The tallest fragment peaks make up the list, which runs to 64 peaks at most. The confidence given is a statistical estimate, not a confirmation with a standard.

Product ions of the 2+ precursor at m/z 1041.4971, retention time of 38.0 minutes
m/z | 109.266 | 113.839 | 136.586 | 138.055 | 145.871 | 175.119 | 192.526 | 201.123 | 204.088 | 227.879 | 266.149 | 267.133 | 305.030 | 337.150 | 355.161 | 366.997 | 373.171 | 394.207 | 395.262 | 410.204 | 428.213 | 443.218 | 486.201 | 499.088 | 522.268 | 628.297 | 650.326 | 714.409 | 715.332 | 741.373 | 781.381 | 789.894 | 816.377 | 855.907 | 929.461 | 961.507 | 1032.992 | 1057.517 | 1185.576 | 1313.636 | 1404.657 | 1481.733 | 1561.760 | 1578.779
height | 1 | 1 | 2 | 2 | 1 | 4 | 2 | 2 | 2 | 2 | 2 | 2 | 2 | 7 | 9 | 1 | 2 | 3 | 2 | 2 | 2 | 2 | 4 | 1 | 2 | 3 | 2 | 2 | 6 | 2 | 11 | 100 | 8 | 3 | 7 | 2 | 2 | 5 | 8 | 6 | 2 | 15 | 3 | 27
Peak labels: y1 +R = 175.119; y3 +MH = 443.218; y5 +GQ = 628.297; y6 +S = 715.332; y7 +T = 816.377; y8 +I = 929.461; y9 +Q = 1057.517; y10 +Q = 1185.576; y11 +Q = 1313.636; y13 +PA = 1481.733; y13++ = 741.373; y14 +P = 1578.779; y14++ = 789.894; b4 = 373.171; y14-NH3 = 1561.760; y14-NH3++ = 781.381; b4-H2O = 355.161; b5-H2O = 486.201; a2 = 201.123; prec-NH3++ = 1032.992; internal PPA = 266.149; internal PPAQ = 394.207; internal PPAQQ = 522.268; internal PPAQQQ = 650.326
Proposed peptide: Q[Deamidated]VGSMPPAQQQITSGQMHR (confident)
Monoisotopic mass: 2080.9782 Da
Share of listed intensity explained: 85%
Measured neutral mass: 2080.980 Da

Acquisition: Sample origin: Homo sapiens. Conditions of this sample: material: bladder tissue; method: LC-MS/MS, Q Exactive HF. Fragmented using HCD.